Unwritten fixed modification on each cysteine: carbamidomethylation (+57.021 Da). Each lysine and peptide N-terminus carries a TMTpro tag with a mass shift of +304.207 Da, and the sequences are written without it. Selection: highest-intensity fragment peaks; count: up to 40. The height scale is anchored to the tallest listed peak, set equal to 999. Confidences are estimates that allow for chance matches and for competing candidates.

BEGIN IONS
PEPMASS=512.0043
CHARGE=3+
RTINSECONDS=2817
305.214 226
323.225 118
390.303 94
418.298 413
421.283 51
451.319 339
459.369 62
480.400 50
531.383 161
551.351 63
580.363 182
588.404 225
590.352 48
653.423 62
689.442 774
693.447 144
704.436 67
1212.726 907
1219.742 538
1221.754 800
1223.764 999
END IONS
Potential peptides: {"ILGPRLEK": "99%"}
Error: +0.7 ppm
Source protein: Thioredoxin, mitochondrial (TXN2, Q99757)
Species: Homo sapiens
Observed mass: 1532.991 Da
Assignments:
- 305.214: whole tag
- 390.303: a1
- 418.298: b1
- 421.283: b5²⁺
- 451.319: y1
- 531.383: b2
- 580.363: y2
- 588.404: b3
- 693.447: y3

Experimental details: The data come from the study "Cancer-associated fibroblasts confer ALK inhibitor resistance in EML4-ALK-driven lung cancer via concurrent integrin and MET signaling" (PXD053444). Material from Homo sapiens was analysed. Conditions of this sample: run type: fraction series; extract: whole proteome (no phospho-enrichment); tmt channels: vehicle (DMSO) or ALK inhibitor (AL1), monoculture or coculture with fibroblasts, 4 replicates each; fraction: 02. Proteolytic enzyme: trypsin. Measured on Q Exactive.